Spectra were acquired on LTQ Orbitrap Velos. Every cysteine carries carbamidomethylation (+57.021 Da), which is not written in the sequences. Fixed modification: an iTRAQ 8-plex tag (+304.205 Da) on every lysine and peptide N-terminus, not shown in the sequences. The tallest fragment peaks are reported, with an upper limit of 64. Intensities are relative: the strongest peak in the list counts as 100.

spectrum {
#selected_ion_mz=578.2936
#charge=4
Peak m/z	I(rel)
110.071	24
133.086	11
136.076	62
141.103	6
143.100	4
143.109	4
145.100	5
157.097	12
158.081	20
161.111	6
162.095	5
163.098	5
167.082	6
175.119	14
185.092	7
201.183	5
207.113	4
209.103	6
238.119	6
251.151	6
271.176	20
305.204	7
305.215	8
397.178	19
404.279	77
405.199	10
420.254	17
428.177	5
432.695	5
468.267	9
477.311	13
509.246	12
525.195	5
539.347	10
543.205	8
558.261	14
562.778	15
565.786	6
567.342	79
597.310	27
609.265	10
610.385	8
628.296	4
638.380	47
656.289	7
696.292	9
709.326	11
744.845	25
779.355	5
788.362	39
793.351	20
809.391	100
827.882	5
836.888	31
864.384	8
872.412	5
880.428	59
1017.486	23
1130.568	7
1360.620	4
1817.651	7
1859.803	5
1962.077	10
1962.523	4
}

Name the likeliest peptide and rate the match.
VYAPSAGDDLHAPDEGHVR
P(correct): 99%

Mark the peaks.
175.119: y1 +R | 468.267: y4 +GHV | 597.310: y5 +E | 238.119: y6³⁺ +D | 809.391: y7 +P | 405.199: y7²⁺ | 880.428: y8 +A | 1017.486: y9 +H | 509.246: y9²⁺ | 1130.568: y10 +L | 565.786: y10²⁺ | 1360.620: y12 +DD | 709.326: y13²⁺ +G | 744.845: y14²⁺ +A | 788.362: y15²⁺ +S | 836.888: y16²⁺ +P | 558.261: y16³⁺ | 872.412: y17²⁺ +A | 404.279: b1 +V | 567.342: b2 +Y | 638.380: b3 +A | 779.355: y15-H2O²⁺ | 827.882: y16-H2O²⁺ | 539.347: a2 | 610.385: a3 | 157.097: int(PS-CO) | 167.082: int(PS-H2O) | 185.092: int(PS) | 209.103: int(HA) | 251.151: int(LH) | 428.177: int(PSAGD) | 543.205: int(PSAGDD) | 110.071: Imm-H | 136.076: Imm-Y | 305.215: cleaved tag

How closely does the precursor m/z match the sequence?
The m/z calculates to 578.2909, so the error is +4.7 ppm.

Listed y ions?
y1, y4, y5, y6, y7, y8, y9, y10, y12, y13, y14, y15, y16 and y17.

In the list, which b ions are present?
b1, b2 and b3.

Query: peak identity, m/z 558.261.
The ion observed at m/z 558.261 is y16³⁺. It represents the last 16 residues (PSAGDDLHAPDEGHVR), charge 3+.